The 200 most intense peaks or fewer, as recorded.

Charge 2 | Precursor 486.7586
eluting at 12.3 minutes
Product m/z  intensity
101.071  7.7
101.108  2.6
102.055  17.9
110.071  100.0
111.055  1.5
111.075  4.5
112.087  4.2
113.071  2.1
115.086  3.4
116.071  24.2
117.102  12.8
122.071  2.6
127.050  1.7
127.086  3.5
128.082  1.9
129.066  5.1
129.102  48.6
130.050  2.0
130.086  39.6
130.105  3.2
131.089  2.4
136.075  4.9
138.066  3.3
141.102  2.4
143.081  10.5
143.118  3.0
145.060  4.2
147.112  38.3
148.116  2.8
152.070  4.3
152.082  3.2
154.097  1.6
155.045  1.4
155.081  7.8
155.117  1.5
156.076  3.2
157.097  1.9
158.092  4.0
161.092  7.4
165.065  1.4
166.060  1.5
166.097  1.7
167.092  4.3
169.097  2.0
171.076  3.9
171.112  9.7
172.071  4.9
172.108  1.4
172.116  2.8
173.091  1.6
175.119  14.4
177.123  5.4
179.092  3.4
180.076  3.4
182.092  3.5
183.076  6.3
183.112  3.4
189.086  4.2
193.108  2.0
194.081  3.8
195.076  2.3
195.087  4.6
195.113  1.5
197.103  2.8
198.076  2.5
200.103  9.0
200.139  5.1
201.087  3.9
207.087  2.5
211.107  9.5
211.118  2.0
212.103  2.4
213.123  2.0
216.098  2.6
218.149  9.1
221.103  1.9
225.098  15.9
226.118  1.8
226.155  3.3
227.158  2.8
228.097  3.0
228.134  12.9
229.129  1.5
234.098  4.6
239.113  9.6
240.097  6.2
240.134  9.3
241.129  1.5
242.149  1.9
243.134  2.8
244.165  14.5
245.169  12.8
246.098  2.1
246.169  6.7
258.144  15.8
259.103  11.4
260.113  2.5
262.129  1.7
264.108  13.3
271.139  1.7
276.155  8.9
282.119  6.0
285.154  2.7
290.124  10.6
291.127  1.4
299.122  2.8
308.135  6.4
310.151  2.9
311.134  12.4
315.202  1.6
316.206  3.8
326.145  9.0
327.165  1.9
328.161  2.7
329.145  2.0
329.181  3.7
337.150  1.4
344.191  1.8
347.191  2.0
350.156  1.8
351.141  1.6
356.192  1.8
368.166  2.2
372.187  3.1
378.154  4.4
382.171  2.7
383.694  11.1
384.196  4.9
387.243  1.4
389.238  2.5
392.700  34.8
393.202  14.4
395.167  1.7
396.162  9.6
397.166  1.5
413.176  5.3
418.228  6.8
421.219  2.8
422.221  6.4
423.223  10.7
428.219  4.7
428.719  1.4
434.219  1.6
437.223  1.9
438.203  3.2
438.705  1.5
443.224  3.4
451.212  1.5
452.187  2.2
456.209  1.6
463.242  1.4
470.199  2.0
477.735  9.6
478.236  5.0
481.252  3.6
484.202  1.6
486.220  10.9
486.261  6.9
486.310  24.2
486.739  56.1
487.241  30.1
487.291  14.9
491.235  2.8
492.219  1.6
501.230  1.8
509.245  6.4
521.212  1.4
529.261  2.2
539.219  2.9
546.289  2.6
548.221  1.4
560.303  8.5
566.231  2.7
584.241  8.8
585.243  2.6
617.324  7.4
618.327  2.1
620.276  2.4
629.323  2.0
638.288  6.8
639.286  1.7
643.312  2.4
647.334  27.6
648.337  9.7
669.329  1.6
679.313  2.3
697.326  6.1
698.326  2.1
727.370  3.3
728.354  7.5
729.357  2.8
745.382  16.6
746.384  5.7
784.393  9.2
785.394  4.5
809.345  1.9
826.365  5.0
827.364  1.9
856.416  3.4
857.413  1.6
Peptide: VQQAQAEAK
Probability correct: 99%
Modified residues: none | Calculated monoisotopic mass: 971.5036 Da | Precursor error: -1.0 ppm | Intensity explained: 21% | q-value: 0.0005 | Organism: Brugia malayi | Precursor neutral mass: 971.503 Da
Peak assignments: 101.07 is imm(Q), 101.11 is imm(K), 102.06 is imm(E), 129.10 is y1-H2O, 130.09 is y1-NH3, 130.11 is y1-H2O iso1, 131.09 is y1-NH3 iso1, 147.11 is y1, 148.12 is y1 iso1, 200.14 is a2, 211.11 is b2-NH3, 218.15 is y2, 228.13 is b2, 329.18 is y3-H2O, 347.19 is y3, 356.19 is b3, 418.23 is y4, 428.22 is y8-H2O(2+), 428.72 is y8-H2O(2+) iso1, 437.22 is y8(2+), 529.26 is y5-NH3, 546.29 is y5, 617.32 is y6, 618.33 is y6 iso1, 727.37 is y7-H2O, 728.35 is y7-NH3, 729.36 is y7-NH3 iso1, 745.38 is y7, 746.38 is y7 iso1, 856.42 is y8-NH3, 857.41 is y8-NH3 iso1

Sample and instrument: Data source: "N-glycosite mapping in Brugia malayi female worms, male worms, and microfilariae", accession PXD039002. Sample source (organism): Brugia malayi. The proteins had been digested by trypsin. The fragmentation method was HCD, and the measurements were made on Q Exactive.